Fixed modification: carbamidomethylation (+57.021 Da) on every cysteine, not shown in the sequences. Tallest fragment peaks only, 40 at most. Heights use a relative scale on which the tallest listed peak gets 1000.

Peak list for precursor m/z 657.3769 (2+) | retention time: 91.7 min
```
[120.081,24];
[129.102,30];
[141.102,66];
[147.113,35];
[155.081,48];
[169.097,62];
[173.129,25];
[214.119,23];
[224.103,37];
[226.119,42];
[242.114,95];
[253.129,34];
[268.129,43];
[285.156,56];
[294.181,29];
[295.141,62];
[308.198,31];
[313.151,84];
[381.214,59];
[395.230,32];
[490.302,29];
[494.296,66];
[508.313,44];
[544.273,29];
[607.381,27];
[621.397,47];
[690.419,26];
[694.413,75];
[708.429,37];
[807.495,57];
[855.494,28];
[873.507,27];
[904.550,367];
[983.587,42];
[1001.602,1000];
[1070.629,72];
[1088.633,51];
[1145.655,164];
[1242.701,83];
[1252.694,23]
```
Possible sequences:
#1 APGSPPLSILSFK [confident, 99%]
Elemental formula: C62H100N14O17 | Theoretical neutral mass: 1312.7391 Da | Matched intensity: 90% | Bonds covered: 12 of 12
Identified fragments: y9 (1001.602), y8 (904.550), y11 (1145.655), int. PGS (242.114), b4 (313.151), y12 (1242.701), y6 (694.413), y10-H2O (1070.629), a2 (141.102), y4 (494.296), b4-H2O (295.141), b2 (169.097), y3 (381.214), y7 (807.495), a4 (285.156), y10 (1088.633), int. PG (155.081), int. PPLSIL (621.397), int. PPLSI (508.313), y9-H2O (983.587), b3 (226.119), int. PGS-H2O (224.103), y1 (147.113), int. SPPL (395.230), int. PPL (308.198), y1-H2O (129.102), y2 (294.181), y5 (607.381), F immonium (120.081)

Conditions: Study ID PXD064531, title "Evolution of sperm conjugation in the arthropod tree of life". Experimental condition: organism: Cuerna striata; material: spermatostyles (pooled from several males); extract: SDS-PAGE gel slice, in-gel tryptic digest; fraction: gel slice 2. Cleavage enzyme: trypsin. The instrument in this experiment was Orbitrap Fusion Lumos.